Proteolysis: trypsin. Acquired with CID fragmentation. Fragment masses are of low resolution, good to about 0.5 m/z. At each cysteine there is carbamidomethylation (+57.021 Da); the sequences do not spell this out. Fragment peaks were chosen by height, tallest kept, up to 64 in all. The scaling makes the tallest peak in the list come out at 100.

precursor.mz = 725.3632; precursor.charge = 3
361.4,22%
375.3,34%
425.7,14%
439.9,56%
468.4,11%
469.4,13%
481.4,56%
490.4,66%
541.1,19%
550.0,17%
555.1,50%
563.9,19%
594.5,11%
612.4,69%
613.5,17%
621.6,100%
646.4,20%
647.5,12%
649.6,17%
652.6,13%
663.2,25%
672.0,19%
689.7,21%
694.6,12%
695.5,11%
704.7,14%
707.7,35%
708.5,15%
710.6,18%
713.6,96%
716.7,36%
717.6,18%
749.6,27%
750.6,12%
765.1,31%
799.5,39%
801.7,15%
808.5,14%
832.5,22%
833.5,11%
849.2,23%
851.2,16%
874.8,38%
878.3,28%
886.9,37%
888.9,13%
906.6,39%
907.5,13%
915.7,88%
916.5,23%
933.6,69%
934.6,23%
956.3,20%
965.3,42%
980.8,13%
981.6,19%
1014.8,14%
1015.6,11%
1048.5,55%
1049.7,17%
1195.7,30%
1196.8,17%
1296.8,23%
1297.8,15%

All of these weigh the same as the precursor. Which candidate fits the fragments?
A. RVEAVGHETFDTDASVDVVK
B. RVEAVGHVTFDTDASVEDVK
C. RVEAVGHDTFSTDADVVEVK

A. Matched b and y ions: 23 for A, 11 for B and 11 for C.

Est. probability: 99%
Explained peaks: y6 at 646.4; y8 at 832.5; y9 at 933.6; y10 at 1048.5; y11 at 1195.7; y12 at 1296.8; y13^2 at 713.6; b6 at 612.4; b7 at 749.6; b7^2 at 375.3; b8 at 878.3; b8^2 at 439.9; b9^2 at 490.4; b10^2 at 563.9; b11^2 at 621.6; b12^2 at 672.0; b14^2 at 765.1; b15^2 at 808.5; b17^2 at 915.7; b18^2 at 965.3; b19^2 at 1014.8; b6-18 at 594.5; b15-18^2 at 799.5; b17-18^2 at 906.6; b6 M+1 at 613.5; b7 M+1 at 750.6; y8 M+1 at 833.5; y9 M+1 at 934.6; y10 M+1 at 1049.7; y11 M+1 at 1196.8; y12 M+1 at 1297.8